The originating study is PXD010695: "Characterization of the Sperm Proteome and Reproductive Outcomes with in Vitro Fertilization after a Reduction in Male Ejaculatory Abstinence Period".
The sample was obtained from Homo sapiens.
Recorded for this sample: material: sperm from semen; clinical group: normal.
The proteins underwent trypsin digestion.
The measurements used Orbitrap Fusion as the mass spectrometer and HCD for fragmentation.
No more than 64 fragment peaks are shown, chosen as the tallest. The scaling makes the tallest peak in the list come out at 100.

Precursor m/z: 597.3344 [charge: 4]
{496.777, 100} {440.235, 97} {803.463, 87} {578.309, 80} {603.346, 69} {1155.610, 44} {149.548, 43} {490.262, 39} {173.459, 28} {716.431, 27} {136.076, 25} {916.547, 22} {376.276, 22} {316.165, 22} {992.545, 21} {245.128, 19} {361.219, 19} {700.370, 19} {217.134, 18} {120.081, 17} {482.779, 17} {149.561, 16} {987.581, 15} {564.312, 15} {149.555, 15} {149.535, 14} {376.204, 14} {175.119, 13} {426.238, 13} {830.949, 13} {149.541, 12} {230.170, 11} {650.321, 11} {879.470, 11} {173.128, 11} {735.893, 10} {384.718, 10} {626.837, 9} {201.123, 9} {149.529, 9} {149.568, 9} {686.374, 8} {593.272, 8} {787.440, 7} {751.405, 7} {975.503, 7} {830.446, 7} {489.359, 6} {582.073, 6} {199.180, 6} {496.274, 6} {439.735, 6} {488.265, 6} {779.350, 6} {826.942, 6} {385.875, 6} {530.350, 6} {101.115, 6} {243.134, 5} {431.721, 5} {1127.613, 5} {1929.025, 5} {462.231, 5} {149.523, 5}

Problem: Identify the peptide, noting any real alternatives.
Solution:
1) (tmt)-AHQANQLYPFAISLIESVR (prob. 99%)

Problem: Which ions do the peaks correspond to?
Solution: 120.081 is immonium F, 136.076 is immonium Y, 173.128 is internal IS-28, 175.119 is y1, 201.123 is internal IS, 217.134 is internal PF-28, 230.170 is whole tag, 243.134 is internal IE, 245.128 is internal PF, 316.165 is internal PFA, 361.219 is y3, 376.204 is b5^2+, 431.721 is b6-17^2+, 440.235 is b6^2+, 488.265 is b7-17^2+, 490.262 is y4, 496.777 is b7^2+, 578.309 is b8^2+, 603.346 is y5, 626.837 is b9^2+, 700.370 is b10^2+, 716.431 is y6, 735.893 is b11^2+, 751.405 is b5, 803.463 is y7, 826.942 is b13-18^2+, 879.470 is b6, 916.547 is y8, 987.581 is y9, 992.545 is b7, 1127.613 is a8, 1155.610 is b8

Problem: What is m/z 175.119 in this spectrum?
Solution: The peak at m/z 175.119 is assigned to y1, which represents the last residue (R), charge 1+.

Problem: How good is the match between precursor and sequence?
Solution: The m/z should be 597.3325 in theory, so the error is +3.2 ppm.

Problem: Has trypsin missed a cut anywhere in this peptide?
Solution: No missed sites.

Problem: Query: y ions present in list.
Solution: y1, y3, y4, y5, y6, y7, y8 and y9.